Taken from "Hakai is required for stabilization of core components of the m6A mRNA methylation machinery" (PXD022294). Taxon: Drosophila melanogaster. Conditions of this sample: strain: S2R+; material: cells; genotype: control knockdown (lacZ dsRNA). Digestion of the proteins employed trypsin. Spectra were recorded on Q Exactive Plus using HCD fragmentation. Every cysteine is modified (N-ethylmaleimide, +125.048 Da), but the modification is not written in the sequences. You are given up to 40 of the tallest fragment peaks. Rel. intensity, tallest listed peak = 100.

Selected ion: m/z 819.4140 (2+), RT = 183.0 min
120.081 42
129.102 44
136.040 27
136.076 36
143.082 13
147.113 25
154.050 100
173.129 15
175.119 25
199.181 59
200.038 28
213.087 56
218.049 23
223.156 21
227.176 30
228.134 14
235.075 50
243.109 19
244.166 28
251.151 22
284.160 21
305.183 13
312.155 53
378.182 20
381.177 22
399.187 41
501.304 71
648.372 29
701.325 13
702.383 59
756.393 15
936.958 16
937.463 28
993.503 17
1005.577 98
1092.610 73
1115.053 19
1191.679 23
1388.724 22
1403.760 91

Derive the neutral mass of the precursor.
Result 1636.813 Da; calc: (m/z − 1.00728) × 2.

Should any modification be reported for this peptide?
Yes. To report: oxidation on M2.

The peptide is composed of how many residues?
It contains 15 residues.

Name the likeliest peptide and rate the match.
SM(+15.99)PDVSPFLFPVSAK
Confidence in the match: 99%

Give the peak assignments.
y1 = 147.113; y3 = 305.183; y5 = 501.304; y6 = 648.372; y9 = 1005.577; y10 = 1092.610; y11 = 1191.679; y13 = 1403.760; y13²⁺ = 702.383; b2 = 235.075; y1-H2O = 129.102; PD internal = 213.087; VSP internal = 284.160; PDV internal = 312.155; PDVS internal = 399.187; Imm-F = 120.081

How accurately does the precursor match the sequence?
The mass error is -2.2 ppm, as the calculated m/z is 819.4158.

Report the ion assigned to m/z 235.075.
That peak, m/z 235.075, is b2: the first 2 residues (SM), charge 1+.

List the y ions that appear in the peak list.
y1, y3, y5, y6, y9, y10, y11 and y13.

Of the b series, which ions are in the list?
b2.